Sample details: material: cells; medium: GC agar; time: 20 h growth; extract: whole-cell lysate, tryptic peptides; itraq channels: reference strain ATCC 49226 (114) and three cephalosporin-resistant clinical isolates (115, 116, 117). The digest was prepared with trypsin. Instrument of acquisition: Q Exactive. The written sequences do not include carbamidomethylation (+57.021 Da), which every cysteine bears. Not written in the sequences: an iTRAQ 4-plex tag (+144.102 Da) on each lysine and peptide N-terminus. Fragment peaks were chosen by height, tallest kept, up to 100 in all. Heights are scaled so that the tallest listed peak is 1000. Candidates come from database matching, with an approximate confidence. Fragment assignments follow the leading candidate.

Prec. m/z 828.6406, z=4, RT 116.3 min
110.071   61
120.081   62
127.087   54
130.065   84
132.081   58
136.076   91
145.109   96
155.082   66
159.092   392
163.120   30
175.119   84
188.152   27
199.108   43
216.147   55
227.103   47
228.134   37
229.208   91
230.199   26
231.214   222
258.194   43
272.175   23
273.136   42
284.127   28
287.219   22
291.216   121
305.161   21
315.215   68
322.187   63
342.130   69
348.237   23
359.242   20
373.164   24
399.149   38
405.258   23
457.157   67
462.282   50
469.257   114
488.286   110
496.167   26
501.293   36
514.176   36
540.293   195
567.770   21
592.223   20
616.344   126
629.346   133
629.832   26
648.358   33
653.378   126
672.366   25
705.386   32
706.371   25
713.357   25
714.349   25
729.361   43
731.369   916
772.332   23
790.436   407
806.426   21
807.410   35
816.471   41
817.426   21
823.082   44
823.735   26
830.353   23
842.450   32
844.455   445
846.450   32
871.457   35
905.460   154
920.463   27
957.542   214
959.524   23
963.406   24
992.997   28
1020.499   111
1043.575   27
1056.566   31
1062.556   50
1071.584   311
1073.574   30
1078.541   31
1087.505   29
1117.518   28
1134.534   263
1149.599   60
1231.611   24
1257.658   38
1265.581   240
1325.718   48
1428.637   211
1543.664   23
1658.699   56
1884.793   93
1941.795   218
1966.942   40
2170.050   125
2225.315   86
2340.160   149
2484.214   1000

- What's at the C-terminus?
  Arginine [R].

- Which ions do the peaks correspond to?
  * 110.071 = imm(H)
* 120.081 = imm(F)
* 127.087 = internal GP-CO
* 136.076 = imm(Y)
* 145.109 = whole tag
* 155.082 = internal GP
* 159.092 = imm(W)
* 175.119 = y1
* 199.108 = internal PE-CO
* 227.103 = internal PE
* 228.134 = internal LN
* 230.199 = a1
* 258.194 = b1
* 284.127 = internal GPE
* 305.161 = y2-NH3
* 322.187 = y2
* 342.130 = internal PED
* 359.242 = b2
* 399.149 = internal GPED
* 457.157 = internal PEDD
* 469.257 = y3
* 488.286 = b3
* 540.293 = y4
* 567.770 = y9++
* 616.344 = b4
* 653.378 = y5
* 713.357 = b5-H2O
* 714.349 = b5-NH3
* 731.369 = b5
* 772.332 = y12++
* 790.436 = y6
* 844.455 = b6
* 905.460 = y7
* 957.542 = b7
* 1020.499 = y8
* 1071.584 = b8
* 1117.518 = y9-NH3
* 1134.534 = y9
* 1257.658 = b9
* 1265.581 = y10
* 1428.637 = y11
* 1543.664 = y12
* 1658.699 = y13
* 1884.793 = y15
* 1941.795 = y16

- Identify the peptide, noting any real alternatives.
  1. LTEQDILNWIGPEDDYMNDDHLAFFR | 0.99

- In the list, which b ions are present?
  b1, b2, b3, b4, b5, b6, b7, b8 and b9.

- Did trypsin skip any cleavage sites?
  No site was missed.

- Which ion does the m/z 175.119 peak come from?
  The ion y1 accounts for m/z 175.119: the last residue (R), charge 1+.

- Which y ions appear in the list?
  y1, y2, y3, y4, y5, y6, y7, y8, y9, y10, y11, y12, y13, y15 and y16.